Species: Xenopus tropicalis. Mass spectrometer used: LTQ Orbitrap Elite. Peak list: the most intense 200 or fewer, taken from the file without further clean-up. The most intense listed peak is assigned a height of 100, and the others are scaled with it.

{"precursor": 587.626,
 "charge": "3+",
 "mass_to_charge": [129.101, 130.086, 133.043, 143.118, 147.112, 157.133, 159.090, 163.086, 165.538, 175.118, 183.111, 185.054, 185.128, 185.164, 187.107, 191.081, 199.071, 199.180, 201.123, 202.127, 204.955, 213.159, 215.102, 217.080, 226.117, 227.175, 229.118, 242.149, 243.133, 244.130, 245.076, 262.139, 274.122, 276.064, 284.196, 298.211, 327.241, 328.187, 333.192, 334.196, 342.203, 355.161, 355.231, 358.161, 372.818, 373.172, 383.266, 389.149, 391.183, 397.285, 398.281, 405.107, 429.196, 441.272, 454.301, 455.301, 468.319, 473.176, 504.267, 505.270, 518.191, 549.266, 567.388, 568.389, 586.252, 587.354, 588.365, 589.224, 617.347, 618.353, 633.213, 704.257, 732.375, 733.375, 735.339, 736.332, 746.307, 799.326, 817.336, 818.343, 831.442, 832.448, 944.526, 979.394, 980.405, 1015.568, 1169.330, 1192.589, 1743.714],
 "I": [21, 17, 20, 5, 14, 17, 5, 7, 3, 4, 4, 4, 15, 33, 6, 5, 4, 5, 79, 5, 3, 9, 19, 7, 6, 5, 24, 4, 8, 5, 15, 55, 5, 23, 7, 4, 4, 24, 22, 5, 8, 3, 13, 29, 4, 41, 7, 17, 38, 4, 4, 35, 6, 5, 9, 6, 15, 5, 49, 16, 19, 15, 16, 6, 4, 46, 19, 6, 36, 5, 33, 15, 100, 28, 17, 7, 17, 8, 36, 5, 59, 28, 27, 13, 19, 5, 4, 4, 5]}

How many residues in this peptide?
15 residues in total.

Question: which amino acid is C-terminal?
That is lysine (K).

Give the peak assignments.
732.375  y6
201.123  a2
831.442  y7
262.139  y2
504.267  y4
373.172  y3-H2O
391.183  y3
817.336  b7
617.347  y5
405.107  internal-C[+57.0215]DE
185.164  internal-LV-CO
633.213  b5
358.161  internal-DEL
832.448  y7 isotope
733.375  y6 isotope
944.526  y8
328.187  internal-LVD
229.118  b2
276.064  internal-C[+57.0215]D
129.101  y1-H2O
133.043  imm(C(cam))
518.191  internal-LC[+57.0215]DE
215.102  internal-VD
130.086  y1-NH3
746.307  b6
157.133  internal-LA-CO
389.149  b3
505.270  y4 isotope
245.076  internal-DE
185.128  internal-LA
147.112  y1
213.159  internal-LV
243.133  internal-EL
342.203  internal-DIL
799.326  b7-H2O
217.080  internal-DE-CO
284.196  internal-ALV
187.107  internal-VD-CO
429.196  internal-DELA
618.353  y5 isotope
441.272  internal-LVDI
202.127  a2 isotope
199.180  internal-IL-CO
1015.568  y9
244.130  y2-H2O
274.122  internal-LC[+57.0215]
818.343  b7 isotope
227.175  internal-IL
397.285  internal-LALV
298.211  internal-LAL

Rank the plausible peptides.
DLC[+57.0215]DELALVDILEDK
Match confidence: 99%